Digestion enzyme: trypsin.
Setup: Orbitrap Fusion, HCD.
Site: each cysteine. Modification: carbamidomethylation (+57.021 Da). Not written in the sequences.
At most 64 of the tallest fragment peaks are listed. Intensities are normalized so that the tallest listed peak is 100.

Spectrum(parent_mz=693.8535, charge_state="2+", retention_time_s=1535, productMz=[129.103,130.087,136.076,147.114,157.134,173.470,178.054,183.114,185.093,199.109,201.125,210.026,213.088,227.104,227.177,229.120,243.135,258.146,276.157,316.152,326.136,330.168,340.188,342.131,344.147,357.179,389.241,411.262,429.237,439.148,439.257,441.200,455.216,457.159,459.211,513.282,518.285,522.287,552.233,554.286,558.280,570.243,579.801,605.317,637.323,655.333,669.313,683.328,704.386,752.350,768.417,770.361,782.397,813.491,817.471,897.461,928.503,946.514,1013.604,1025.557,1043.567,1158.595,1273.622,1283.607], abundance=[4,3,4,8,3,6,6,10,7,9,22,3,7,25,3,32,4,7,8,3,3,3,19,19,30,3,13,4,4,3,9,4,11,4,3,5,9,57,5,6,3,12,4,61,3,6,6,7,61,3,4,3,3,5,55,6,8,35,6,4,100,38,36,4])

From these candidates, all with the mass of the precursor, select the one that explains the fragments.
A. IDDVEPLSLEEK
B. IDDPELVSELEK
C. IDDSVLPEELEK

IDDPELVSELEK, listed as B. Matching the b and y ions to the spectrum gives 14 for A, 19 for B and 13 for C.

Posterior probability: 0.99
Peak labels: 129.103 = y1-H2O; 130.087 = y1-NH3; 147.114 = y1; 185.093 = int(DP-CO); 199.109 = int(PE-CO); 201.125 = a2; 213.088 = int(DP); 227.104 = int(PE); 229.120 = b2; 243.135 = int(EL); 258.146 = y2-H2O; 276.157 = y2; 316.152 = a3; 326.136 = b3-H2O; 330.168 = int(SEL); 340.188 = int(PEL); 342.131 = int(DPE); 344.147 = b3; 389.241 = y3; 429.237 = int(ELVS); 439.257 = int(PELV); 441.200 = b4; 455.216 = int(DPEL); 457.159 = int(DDPE); 459.211 = int(SELE); 513.282 = y9-H2O^2; 518.285 = y4; 522.287 = y9^2; 552.233 = b5-H2O; 570.243 = b5; 579.801 = y10^2; 605.317 = y5; 655.333 = a6; 683.328 = b6; 704.386 = y6; 782.397 = b7; 817.471 = y7; 928.503 = y8-H2O; 946.514 = y8; 1025.557 = y9-H2O; 1043.567 = y9; 1158.595 = y10; 1273.622 = y11